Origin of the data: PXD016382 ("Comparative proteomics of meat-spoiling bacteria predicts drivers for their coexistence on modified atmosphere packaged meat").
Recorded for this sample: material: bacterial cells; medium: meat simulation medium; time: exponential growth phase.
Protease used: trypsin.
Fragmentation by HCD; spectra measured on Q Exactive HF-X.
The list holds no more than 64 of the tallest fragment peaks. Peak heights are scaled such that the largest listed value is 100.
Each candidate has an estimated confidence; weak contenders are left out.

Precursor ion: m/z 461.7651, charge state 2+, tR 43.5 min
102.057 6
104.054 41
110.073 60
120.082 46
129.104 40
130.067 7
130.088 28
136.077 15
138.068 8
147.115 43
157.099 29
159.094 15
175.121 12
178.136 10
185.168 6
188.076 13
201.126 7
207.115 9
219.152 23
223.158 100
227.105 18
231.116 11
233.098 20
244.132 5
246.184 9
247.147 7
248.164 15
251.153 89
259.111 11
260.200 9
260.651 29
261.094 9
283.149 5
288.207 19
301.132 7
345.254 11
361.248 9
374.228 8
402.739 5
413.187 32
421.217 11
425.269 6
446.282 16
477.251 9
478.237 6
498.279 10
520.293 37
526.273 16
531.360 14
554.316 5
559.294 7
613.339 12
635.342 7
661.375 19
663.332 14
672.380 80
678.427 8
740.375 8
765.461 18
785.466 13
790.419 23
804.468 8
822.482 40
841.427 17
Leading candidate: HLPEWLK
Certainty: confident, 99%
Alternative assignments: none close
Formula: C45H67N11O10 | Theoretical neutral mass: 921.5072 Da | Explained intensity: 46% | Cleavages seen: 5 of 6 | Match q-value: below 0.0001 | Observed mass: 921.516 Da
Peak annotations: 147.115 is y1, 260.200 is y2, 446.282 is y3, 672.380 is y5, 785.466 is y6, 251.153 is b2, 477.251 is b4, 663.332 is b5, 129.104 is y1-H2O, 130.088 is y1-NH3, 223.158 is a2, 635.342 is a5, 413.187 is internal PEW, 526.273 is internal LPEW, 102.057 is imm E, 110.073 is imm H, 159.094 is imm W